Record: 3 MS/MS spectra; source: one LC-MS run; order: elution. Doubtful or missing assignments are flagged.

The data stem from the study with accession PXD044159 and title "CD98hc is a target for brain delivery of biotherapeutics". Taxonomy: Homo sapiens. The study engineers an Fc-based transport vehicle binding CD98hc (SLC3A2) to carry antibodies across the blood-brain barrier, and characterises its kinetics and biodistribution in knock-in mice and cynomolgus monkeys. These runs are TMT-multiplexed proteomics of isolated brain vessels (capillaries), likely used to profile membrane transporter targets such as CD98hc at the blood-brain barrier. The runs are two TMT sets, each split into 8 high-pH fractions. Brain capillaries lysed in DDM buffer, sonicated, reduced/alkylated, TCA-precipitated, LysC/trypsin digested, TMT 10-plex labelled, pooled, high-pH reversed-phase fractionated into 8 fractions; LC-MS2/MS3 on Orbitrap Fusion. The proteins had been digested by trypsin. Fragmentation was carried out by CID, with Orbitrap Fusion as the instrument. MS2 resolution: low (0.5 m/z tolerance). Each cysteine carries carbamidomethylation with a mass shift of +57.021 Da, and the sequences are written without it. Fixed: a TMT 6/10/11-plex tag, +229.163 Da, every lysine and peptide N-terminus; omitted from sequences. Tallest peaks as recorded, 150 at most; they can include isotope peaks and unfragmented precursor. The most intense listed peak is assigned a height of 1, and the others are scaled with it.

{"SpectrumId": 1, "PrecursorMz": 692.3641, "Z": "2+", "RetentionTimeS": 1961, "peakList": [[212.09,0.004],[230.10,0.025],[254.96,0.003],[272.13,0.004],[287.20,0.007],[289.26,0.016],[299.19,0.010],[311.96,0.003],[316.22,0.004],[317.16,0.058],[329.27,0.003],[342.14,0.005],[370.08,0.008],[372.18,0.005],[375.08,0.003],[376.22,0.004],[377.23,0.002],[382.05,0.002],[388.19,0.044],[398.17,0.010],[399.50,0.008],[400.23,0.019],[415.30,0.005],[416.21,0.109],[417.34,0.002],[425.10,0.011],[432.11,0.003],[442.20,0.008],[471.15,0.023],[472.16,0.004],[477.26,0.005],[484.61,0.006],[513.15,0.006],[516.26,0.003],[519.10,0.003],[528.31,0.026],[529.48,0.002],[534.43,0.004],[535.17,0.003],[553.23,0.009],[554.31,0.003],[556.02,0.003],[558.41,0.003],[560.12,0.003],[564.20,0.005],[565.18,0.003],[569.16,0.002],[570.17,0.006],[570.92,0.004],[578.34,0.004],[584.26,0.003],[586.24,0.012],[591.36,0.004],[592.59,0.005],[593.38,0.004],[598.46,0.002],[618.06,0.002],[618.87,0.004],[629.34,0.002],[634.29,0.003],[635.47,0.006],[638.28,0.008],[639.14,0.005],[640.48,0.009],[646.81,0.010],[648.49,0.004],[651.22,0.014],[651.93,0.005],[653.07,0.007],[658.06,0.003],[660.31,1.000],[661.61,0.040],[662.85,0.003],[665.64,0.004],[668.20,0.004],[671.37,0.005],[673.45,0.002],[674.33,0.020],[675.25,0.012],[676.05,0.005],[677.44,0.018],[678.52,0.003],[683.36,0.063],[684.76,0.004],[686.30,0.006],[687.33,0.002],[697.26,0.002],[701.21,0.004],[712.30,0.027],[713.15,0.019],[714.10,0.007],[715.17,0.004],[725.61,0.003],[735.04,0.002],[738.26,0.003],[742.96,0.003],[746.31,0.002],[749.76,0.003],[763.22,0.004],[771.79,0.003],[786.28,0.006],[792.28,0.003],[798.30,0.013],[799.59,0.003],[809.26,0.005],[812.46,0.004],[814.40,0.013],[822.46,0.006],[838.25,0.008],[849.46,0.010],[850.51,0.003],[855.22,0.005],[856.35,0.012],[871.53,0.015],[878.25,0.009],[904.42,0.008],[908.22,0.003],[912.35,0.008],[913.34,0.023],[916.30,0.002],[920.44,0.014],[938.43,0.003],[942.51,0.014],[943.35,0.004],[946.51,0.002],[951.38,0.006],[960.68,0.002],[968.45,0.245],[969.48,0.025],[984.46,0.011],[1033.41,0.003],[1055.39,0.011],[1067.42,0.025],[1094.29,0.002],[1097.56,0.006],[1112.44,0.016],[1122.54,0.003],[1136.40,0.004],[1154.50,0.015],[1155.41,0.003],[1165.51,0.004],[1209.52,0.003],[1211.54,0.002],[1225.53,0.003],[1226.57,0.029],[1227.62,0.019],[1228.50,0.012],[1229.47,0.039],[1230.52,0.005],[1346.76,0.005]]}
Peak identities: 1067.42 = y11, 317.16 = b1, 388.19 = a2, 416.21 = y4 or b2, 968.45 = y10 or b8
Ranking:
1) SVP[Oxidation]GPMGPSGPR	confident, 98%
Modified residues: oxidation on P3; Calculated monoisotopic mass: 1382.7179 Da; Precursor mass error: -3.1 ppm; Bonds covered: 1 of 11; Protein: Collagen alpha-1(I) chain (COL1A1, P02452); Protein's organism: Homo sapiens; Precursor neutral mass: 1382.714 Da; Order not shown by the fragments: V2-R12

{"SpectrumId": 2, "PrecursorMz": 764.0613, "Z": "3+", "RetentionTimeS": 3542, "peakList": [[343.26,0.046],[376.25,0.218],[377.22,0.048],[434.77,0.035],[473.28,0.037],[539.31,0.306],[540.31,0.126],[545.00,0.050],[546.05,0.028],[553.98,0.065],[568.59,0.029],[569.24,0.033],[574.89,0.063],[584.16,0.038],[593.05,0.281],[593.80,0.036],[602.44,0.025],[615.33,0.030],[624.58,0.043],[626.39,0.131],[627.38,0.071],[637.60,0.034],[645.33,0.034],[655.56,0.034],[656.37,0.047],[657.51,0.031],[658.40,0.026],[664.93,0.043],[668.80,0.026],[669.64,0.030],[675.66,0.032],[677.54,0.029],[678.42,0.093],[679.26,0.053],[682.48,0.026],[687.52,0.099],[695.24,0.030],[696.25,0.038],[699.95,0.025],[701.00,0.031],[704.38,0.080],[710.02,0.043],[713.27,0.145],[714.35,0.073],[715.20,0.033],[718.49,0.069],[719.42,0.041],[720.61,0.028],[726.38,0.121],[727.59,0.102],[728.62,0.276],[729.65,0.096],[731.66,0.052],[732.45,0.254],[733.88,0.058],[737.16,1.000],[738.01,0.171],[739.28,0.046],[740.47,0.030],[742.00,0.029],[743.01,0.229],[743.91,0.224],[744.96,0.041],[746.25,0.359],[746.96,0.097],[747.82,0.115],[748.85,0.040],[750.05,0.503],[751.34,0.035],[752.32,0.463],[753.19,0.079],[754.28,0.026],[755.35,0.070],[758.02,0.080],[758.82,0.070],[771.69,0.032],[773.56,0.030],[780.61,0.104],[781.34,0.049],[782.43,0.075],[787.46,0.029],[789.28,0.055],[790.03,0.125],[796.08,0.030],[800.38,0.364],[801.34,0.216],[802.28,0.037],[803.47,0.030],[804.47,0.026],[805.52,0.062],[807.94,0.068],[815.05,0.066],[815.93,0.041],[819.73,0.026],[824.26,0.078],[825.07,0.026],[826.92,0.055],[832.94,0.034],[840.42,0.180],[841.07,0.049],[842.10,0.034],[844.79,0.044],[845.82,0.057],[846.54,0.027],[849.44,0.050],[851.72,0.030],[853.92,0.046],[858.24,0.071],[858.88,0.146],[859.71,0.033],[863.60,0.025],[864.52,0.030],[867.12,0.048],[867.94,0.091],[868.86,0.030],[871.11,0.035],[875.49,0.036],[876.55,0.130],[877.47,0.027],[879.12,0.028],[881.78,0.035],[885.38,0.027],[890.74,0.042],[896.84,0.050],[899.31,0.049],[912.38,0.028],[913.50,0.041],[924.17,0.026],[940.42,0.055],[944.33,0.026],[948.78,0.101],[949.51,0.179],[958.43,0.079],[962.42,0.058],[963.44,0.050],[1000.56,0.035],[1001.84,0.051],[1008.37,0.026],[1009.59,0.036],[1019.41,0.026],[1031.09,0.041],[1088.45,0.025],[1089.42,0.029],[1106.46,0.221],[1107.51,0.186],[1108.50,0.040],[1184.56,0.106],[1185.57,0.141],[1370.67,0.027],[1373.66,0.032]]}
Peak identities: 376.25 = y1, 539.31 = y2, 626.39 = y3, 713.27 = y4, 800.38 = y5, 1000.56 = y7, 1184.56 = y9, 593.05 = y9^2+, 743.01 = y12^2+, 962.42 = b6, 1019.41 = b7, 1106.46 = b8, 746.25 = b12^2+, 876.55 = b15^2+, 782.43 = y5-H2O, 1185.57 = b9-H2O, 687.52 = b11-H2O^2+, 377.22 = y1 M+1, 540.31 = y2 M+1, 627.38 = y3 M+1, 714.35 = y4 M+1, 801.34 = y5 M+1, 1107.51 = b8 M+1
Ranking:
1) SQ[Deamidated]SWSRGSPSTVSSSYK	fairly confident, 90%
Modified residues: deamidation on Q2; Calculated monoisotopic mass: 2289.1643 Da; Precursor mass error: -1.0 ppm; Bonds covered: 10 of 16; Protein: Neurofilament medium polypeptide (NEFM, P07197); Protein's organism: Homo sapiens; Precursor neutral mass: 2289.162 Da; Order not shown by the fragments: S1-S5, P9-S10, T11-V12

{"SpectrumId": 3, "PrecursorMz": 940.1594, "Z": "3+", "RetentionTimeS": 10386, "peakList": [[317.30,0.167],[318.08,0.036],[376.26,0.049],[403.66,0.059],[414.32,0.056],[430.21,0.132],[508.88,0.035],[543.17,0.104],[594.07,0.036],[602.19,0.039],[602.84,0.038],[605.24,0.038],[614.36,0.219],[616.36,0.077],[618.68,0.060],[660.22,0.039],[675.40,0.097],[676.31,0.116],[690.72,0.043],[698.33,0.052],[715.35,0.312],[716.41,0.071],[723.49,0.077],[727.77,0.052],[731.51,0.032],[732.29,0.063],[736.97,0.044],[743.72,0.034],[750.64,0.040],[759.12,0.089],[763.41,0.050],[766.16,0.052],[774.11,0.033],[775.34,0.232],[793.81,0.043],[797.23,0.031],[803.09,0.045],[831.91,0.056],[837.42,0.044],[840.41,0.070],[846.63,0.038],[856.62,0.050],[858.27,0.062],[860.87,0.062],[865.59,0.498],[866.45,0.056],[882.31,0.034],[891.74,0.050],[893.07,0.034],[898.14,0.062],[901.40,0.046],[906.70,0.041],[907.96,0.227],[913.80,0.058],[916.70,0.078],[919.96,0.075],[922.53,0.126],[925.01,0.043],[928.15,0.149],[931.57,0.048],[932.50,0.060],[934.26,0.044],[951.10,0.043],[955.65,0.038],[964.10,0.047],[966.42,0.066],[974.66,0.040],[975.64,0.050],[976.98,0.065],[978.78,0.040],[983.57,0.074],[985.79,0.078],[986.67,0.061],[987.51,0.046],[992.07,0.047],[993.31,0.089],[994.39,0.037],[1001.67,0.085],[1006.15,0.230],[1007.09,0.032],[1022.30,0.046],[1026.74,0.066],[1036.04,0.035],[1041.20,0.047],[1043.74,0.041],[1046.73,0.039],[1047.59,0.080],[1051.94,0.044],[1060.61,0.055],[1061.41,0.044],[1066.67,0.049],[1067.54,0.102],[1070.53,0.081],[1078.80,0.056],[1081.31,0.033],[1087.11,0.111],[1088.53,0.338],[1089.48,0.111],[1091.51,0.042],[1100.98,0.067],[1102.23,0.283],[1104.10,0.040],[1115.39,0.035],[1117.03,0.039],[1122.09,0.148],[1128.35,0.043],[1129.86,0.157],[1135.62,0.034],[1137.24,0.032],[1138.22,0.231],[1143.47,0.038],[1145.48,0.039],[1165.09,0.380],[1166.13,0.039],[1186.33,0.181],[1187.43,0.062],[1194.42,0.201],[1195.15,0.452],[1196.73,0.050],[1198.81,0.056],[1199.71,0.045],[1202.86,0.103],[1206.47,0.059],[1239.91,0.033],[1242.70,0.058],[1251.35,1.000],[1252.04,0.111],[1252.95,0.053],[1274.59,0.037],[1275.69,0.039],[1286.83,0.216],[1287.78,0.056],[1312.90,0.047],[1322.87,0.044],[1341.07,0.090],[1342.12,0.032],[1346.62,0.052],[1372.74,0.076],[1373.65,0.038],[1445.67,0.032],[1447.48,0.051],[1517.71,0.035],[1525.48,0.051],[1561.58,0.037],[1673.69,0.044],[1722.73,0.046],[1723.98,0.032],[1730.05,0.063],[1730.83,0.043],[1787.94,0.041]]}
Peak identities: 317.30 = y3, 430.21 = y4, 543.17 = y5, 1088.53 = y10, 1372.74 = y13, 793.81 = y15^2+, 901.40 = y18^2+, 1051.94 = y21^2+, 1202.86 = y24^2+, 414.32 = b2, 715.35 = b5, 1346.62 = b12, 1445.67 = b13, 759.12 = b14^2+, 865.59 = b16^2+, 1138.22 = b21^2+, 1194.42 = b22^2+, 1251.35 = b23^2+, 1286.83 = b24^2+, 1070.53 = y10-H2O, 614.36 = y6 or b4, 1102.23 = y22^2+ or b20^2+, 716.41 = b5 M+1, 1089.48 = y10 M+1, 1373.65 = y13 M+1
Ranking:
1) LASLTPGFSGADVANVCNEAALIAAR isolated at M+1	leaning, 80%
2) LASLTPGFSGADVAN[Deamidated]VCNEAALIAAR	doubtful, 5%
A deamidated peptide is hard to tell from a heavier isotope of the unmodified one.
Protein: Mitochondrial inner membrane m-AAA protease component AFG3L2 (AFG3L2, Q9Y4W6); Protein's organism: Homo sapiens; Precursor neutral mass: 2817.456 Da (M+1 peak)